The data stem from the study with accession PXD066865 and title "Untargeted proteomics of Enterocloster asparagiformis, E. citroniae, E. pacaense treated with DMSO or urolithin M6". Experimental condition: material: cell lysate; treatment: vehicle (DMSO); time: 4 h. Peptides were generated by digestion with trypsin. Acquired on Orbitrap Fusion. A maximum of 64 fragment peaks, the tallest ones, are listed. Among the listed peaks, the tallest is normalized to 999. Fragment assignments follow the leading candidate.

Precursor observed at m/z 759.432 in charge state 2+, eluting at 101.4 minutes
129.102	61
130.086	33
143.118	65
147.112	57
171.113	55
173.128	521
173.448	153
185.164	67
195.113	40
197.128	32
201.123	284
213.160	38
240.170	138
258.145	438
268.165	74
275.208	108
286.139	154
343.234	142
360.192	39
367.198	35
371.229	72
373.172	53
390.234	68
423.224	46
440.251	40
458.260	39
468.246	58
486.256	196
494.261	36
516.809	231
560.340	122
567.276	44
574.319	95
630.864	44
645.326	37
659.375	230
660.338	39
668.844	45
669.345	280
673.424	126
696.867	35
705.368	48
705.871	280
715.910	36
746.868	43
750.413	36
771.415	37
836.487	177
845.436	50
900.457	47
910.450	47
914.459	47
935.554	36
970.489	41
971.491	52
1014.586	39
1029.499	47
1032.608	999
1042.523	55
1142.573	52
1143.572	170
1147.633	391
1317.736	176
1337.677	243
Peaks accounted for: {"1032.61": "y9", "173.13": "a2", "258.15": "b3", "1147.63": "y10", "201.12": "b2", "516.81": "y9^2", "659.38": "y12^2", "486.26": "b5", "836.49": "y7", "1317.74": "y12", "286.14": "int(GLD)", "343.23": "a4", "673.42": "y6", "560.34": "y5", "275.21": "y2", "574.32": "y10^2", "371.23": "b4", "390.23": "y3", "143.12": "int(LG-CO)", "129.10": "y1-H2O", "468.25": "b5-H2O", "147.11": "y1", "171.11": "int(LG)", "845.44": "b8", "630.86": "y11^2", "360.19": "int(PVY)", "458.26": "a5", "1014.59": "y9-H2O", "715.91": "y13^2", "935.55": "y8", "130.09": "y1-NH3", "197.13": "int(PV)"}
Peptide: SLGLDPVYLGIDKK
Chance of being right: 99%
Other contenders: none in contention
Modifications: none; Formula: C70H116N16O21; Intensity explained: 68%; Bonds covered: 12 of 13; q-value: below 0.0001